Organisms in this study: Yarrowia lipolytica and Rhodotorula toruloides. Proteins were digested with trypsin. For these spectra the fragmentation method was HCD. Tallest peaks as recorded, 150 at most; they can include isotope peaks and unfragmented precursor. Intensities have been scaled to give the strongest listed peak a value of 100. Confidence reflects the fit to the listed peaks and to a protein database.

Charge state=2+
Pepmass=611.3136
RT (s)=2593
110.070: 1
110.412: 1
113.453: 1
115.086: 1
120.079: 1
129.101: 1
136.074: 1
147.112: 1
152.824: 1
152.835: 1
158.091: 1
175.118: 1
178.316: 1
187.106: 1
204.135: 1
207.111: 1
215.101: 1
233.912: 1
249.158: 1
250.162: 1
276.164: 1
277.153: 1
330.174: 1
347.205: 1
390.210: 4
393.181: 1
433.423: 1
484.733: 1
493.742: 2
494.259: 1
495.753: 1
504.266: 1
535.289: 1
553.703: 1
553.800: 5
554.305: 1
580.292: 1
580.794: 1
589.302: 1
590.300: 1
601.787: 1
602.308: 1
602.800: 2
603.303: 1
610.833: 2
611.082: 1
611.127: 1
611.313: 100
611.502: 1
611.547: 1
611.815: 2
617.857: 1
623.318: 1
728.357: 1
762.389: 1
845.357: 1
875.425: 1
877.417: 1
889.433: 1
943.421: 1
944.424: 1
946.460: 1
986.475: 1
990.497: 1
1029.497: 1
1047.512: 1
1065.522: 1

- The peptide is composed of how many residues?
  10 residues long.

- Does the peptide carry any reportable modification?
  No, nothing to report.

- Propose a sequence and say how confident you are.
  DVLDREFATR
ID confidence: firm, 99%

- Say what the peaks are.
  {"120.08": "Imm-F", "158.09": "y1-NH3", "175.12": "y1", "187.11": "a2", "215.10": "b2", "276.16": "y2", "330.17": "y3-NH3", "347.21": "y3", "390.21": "y6++", "495.75": "y8-NH3++", "504.27": "y8++", "553.80": "y9++", "554.31": "y9++ M+1", "602.31": "prec-H2O++", "602.80": "prec-NH3++", "603.30": "prec-NH3++ M+1", "611.31": "prec++", "611.82": "prec++ M+1", "623.32": "y5", "728.36": "b6", "762.39": "y6-NH3", "875.43": "b7", "877.42": "y7-NH3", "946.46": "b8", "990.50": "y8-NH3", "1029.50": "b9-H2O", "1047.51": "b9"}

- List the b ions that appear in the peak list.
  b2, b6, b7, b8 and b9.

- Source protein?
  40S ribosomal protein s4 (Rt10032_c06g2804, A0A511KEJ2, Rhodotorula toruloides), residues 601 to 610; the same sequence is also encoded elsewhere (other genes: 5).

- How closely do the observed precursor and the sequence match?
  We calculate m/z 611.3148, so the error is -1.9 ppm.

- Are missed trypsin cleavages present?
  The count is 1, after R5.